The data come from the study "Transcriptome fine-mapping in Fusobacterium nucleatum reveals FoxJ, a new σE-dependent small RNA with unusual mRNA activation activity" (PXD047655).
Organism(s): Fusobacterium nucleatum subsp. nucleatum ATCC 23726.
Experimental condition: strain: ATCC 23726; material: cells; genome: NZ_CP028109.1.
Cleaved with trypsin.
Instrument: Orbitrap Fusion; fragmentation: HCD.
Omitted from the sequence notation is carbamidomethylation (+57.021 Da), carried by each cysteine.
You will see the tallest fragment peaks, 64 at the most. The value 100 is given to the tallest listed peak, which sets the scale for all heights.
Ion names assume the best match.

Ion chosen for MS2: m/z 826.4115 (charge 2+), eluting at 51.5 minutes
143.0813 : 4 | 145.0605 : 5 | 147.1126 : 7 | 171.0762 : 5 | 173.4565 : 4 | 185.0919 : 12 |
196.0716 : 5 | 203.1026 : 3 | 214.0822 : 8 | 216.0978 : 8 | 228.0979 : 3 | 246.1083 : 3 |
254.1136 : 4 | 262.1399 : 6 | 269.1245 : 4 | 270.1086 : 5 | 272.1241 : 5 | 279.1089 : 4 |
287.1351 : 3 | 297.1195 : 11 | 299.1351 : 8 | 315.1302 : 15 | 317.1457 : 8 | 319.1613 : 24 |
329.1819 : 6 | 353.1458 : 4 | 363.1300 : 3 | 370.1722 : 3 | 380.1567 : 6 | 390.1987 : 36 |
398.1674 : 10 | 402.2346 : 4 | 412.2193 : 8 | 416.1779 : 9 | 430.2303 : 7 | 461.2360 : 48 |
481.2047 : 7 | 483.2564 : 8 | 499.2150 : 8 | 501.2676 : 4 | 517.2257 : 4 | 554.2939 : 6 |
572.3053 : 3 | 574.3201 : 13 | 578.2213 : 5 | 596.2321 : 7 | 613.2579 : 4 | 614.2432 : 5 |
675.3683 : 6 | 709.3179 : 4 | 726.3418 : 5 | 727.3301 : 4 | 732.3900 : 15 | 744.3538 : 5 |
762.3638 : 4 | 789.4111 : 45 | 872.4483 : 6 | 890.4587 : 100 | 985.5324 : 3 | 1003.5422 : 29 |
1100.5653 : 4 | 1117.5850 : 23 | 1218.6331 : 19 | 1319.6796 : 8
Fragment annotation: y1 +K 147.11; y2 +D 262.14; y3 +G 319.16; y4 +A 390.20; y5 +A 461.24; y6 +I 574.32; y7 +T 675.37; y8 +G 732.39; y9 +G 789.41; y10 +T 890.46; y11 +I 1003.54; y12 +N 1117.59; y13 +T 1218.63; y14 +T 1319.68; b2 +GS 145.06; b8 762.36; y10-H2O 872.45; y11-H2O 985.53; y12-NH3 1100.57; b3-H2O 214.08; b4-H2O 315.13; b5-H2O 416.18; b6-H2O 517.23; b8-H2O 744.35; internal AA 143.08; internal TT-H2O 185.09; internal TT 203.10; internal TN 216.10; internal TTN-H2O 299.14; internal TTN 317.15; internal TNI 329.18; internal TTNI 430.23
Proposed sequence: GSSTTTNITGGTIAAGDK (0.99)
Precursor mass error: +1.4 ppm
Cleavages seen: 15 of 17
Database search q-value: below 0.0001
Species: Fusobacterium nucleatum
Observed mass: 1650.808 Da
Stretches of unproven order: G1-S2, S3-T4